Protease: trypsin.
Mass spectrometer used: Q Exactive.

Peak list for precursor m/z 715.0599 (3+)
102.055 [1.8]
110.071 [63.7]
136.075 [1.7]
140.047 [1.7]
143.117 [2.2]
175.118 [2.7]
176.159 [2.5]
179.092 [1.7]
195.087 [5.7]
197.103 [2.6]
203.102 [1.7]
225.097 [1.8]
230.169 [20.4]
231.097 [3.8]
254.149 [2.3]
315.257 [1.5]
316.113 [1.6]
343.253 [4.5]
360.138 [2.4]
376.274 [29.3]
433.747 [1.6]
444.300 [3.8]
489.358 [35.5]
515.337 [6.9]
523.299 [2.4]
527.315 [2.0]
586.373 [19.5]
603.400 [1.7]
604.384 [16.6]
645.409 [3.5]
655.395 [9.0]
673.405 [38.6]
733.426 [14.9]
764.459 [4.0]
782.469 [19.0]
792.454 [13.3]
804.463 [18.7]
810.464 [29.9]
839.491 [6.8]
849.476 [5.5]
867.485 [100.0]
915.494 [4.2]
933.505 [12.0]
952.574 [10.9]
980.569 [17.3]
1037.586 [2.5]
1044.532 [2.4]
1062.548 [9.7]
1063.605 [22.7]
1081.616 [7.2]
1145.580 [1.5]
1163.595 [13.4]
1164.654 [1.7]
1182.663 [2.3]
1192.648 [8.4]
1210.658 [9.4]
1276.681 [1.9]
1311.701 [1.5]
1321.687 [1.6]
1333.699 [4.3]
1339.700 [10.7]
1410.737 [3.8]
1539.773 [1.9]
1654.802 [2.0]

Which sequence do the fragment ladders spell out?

Neutral mass 2142.158 Da (precursor m/z 715.0599, 3+).

The y ladder begins at 19.018 (water plus a proton) and is read from the C-terminus:
y1 376.274: +357.256 = K(+229.16)
y2 489.358: +113.084 = L/I
y3 604.384: +115.026 = D
y4 733.426: +129.042 = E
y5 804.463: +71.037 = A
y6 933.505: +129.042 = E
y7 1062.548: +129.043 = E
y8 1163.595: +101.047 = T
y9 1276.681: +113.086 = L/I
y10 1333.699: +57.018 = G
Last y ion to MH+: 809.47 = a gap that this step does not resolve

Stepping through the b ions from the N-terminus, beginning from a proton (1.007):
b1 343.253: +342.246 = L/I with the terminal +229.16
b2 444.300: +101.047 = T
b3 515.337: +71.037 = A
b4 586.373: +71.036 = A
b5 673.405: +87.032 = S
b6 810.464: +137.059 = H
b7 867.485: +57.021 = G
b8 980.569: +113.084 = L/I
b9 1081.616: +101.047 = T
b10 1210.658: +129.042 = E
b11 1339.700: +129.042 = E
b12 1410.737: +71.037 = A
b13 1539.773: +129.036 = E
b14 1654.802: +115.029 = D
Step from the final b ion to the whole peptide (MH+ - H2O): 470.35 = maybe K(+229.16) + L/I; order not shown

The matching peptide is [+229.1629]-LTAASHGLTEEAEDIK[+229.1629]; 2142.157 Da is its calculated mass. The masses do not tell L from I, so that choice is not read from the ladders.

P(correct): 99%
Peak labels: 867.485 b7, 110.071 imm H, 673.405 b5, 489.358 y2, 810.464 b6, 376.274 y1, 1063.605 b9-H2O, 230.169 whole tag, 586.373 b4, 782.469 a6, 804.463 y5, 980.569 b8, 604.384 y3, 733.426 y4, 1163.595 y8, 792.454 b6-H2O, 933.505 y6, 952.574 a8, 1339.700 b11, 1062.548 y7, 1210.658 b10, 655.395 b5-H2O, 1192.648 b10-H2O, 1081.616 b9, 515.337 b3, 839.491 a7, 195.087 HG internal, 849.476 b7-H2O, 343.253 b1, 1333.699 y10, 915.494 y6-H2O, 444.300 b2, 1410.737 b12, 231.097 TE internal, 645.409 a5, 197.103 SH-CO internal, 360.138 TEE internal, 1044.532 y7-H2O, 1182.663 a10, 1654.802 b14, 1539.773 b13, 1276.681 y9, 225.097 SH internal, 102.055 imm E, 203.102 TE-CO internal, 1321.687 b11-H2O, 316.113 AED internal, 1145.580 y8-H2O, 315.257 a1, 1311.701 a11